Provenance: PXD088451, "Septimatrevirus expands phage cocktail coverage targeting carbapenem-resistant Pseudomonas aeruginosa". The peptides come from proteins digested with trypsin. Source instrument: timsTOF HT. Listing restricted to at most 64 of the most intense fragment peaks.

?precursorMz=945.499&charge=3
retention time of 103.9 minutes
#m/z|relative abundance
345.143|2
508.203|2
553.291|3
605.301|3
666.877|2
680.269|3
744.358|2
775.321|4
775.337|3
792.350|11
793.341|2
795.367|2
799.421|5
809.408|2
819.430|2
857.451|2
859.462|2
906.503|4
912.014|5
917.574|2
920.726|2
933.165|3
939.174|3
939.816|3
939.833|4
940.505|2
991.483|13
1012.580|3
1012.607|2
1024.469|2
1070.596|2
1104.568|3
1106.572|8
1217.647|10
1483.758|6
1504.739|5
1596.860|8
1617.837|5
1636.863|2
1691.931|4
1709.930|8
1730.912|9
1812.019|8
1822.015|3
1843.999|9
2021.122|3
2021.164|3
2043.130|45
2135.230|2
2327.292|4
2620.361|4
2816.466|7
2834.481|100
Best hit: not identified
Observed mass: 2833.475 Da